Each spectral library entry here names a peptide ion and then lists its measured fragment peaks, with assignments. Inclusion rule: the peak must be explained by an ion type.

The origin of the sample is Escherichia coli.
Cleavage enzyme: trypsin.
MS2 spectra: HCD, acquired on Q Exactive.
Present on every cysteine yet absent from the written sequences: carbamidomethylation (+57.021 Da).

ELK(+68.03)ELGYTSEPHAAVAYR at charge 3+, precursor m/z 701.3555
102.055:9 "a1"
110.072:16 "Imm-H"
115.087:5 "internal-AA-CO"
136.076:50 "Imm-Y"
143.082:5 "internal-AA"
143.118:5 "internal-LG-CO"
158.092:5 "y1-NH3"
171.077:6 "internal-TS-H2O"
171.113:6 "internal-LG"
175.119:37 "y1"
189.088:6 "internal-TS"
193.098:13 "internal-GY-CO"
215.139:45 "a2"
221.092:11 "internal-GY"
225.123:12 "b2-H2O"
235.120:17 "internal-PH"
242.150:6 "internal-AAV"
243.133:8 "b2"
265.118:6 "internal-YT"
298.176:13 "internal-K(+68.03)E-CO"
300.156:5 "internal-ELG"
304.130:6 "internal-GYT-H2O"
308.161:17 "internal-K(+68.03)E-H2O"
310.212:5 "internal-LK(+68.03)"
322.140:10 "internal-GYT"
326.171:37 "internal-K(+68.03)E"
338.182:5 "y2"
394.214:18 "y7 2+"
409.219:18 "y3"
421.245:87 "b3-H2O"
435.222:6 "internal-LGYT"
439.256:33 "b3"
442.741:52 "y8 2+"
498.256:7 "y9-H2O 2+"
508.288:11 "y4"
550.286:20 "b4-H2O"
568.301:5 "b4"
579.327:23 "y5"
601.304:23 "y11 2+"
650.364:33 "y6"
682.833:12 "y12 2+"
711.347:33 "y13 2+"
767.885:18 "y14 2+"
787.420:16 "y7"
823.400:10 "y15-H2O 2+"
832.413:10 "y15 2+"
884.475:100 "y8"
1013.507:12 "y9"
1100.551:23 "y10"
1201.596:20 "y11"
1421.680:8 "y13"
Posterior probability: 0.99

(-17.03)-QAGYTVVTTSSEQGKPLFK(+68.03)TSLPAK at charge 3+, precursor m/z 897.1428
101.071:10 "Imm-Q"
120.081:11 "Imm-F"
129.102:23 "y1-H2O"
130.086:5 "y1-NH3"
136.076:82 "Imm-Y"
147.113:20 "y1"
169.098:6 "internal-PA"
183.077:8 "b2"
186.124:6 "internal-GK"
200.139:4 "y2-H2O"
201.124:13 "y2-NH3"
211.144:4 "internal-PL"
212.103:6 "a3"
218.151:7 "y2"
237.124:4 "internal-YT-CO"
247.107:8 "internal-YT-H2O"
258.109:8 "internal-EQ"
265.117:6 "internal-YT"
297.191:4 "y3-H2O"
298.176:5 "y3-NH3"
304.130:20 "internal-GYT-H2O"
314.185:6 "internal-QGK"
315.203:65 "y3"
322.140:9 "internal-GYT"
375.166:35 "a4"
403.160:17 "b4"
428.287:6 "y4"
486.199:100 "b5-H2O"
504.209:50 "b5"
515.324:6 "y5"
575.285:4 "a6"
585.267:38 "b6-H2O"
585.349:4 "y10 2+"
603.278:10 "b6"
616.372:10 "y6"
702.346:4 "b7"
893.491:9 "y16 2+"
944.018:9 "y17 2+"
959.559:6 "y8"
994.538:28 "y18 2+"
1035.564:4 "y19-NH3 2+"
1044.076:31 "y19 2+"
1093.615:10 "y20 2+"
1144.126:7 "y21 2+"
1169.694:40 "y10"
1354.820:8 "y12"
Posterior probability: 0.99